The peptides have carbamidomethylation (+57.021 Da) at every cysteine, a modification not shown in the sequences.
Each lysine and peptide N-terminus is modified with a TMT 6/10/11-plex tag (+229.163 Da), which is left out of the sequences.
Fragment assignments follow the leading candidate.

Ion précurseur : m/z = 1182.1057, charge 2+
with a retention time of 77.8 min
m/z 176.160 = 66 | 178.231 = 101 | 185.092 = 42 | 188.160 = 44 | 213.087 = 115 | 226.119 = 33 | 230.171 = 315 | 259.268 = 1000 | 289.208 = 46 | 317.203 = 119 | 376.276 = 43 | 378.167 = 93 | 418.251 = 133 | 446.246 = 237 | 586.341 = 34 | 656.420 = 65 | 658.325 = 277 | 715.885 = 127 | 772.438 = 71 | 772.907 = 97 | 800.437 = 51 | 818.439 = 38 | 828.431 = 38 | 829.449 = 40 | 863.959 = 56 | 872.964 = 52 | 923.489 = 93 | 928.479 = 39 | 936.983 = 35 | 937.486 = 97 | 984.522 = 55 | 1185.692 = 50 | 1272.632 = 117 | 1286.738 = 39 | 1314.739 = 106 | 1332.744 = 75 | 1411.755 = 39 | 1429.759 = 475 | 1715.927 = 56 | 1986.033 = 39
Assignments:
378.167 y3 +PDF
317.203 b1 +S
446.246 b2 +E
658.325 b4 +PD
828.431 b6 +GI
1185.692 b7 +K
1314.739 b8 +E
1429.759 b9 +N[+0.9840]
936.983 b13 2+
1986.033 b14 +L
1411.755 b9-H2O
928.479 b13-NH3 2+
984.522 b14-H2O 2+
289.208 a1
418.251 a2
800.437 a6
1286.738 a8
230.171 intact tag
Suggested sequence: SEPDGIKEN[+0.9840]NLSELPDF
Confidence: 90%
Runners-up: SEPDGIKENN[+0.9840]LSELPDF (5%)
The site of the modification is ambiguous.
Chemical formula: C98[13C]8H165N21[15N]2O37; Calculated mass: 2362.1946 Da; Precursor error: +1.0 ppm; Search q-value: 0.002; Observed mass: 2362.197 Da; Order taken from the database: P3-D4, G5-I6, N10-E13, P15-F17

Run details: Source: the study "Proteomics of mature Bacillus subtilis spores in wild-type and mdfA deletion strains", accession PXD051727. Organism of origin: Bacillus subtilis PY79. Recorded for this sample: strain: PY79; material: mature spores; extract: high pH reversed-phase peptide fraction; fraction: 1. For digestion, trypsin was used. The instrument was Orbitrap Fusion.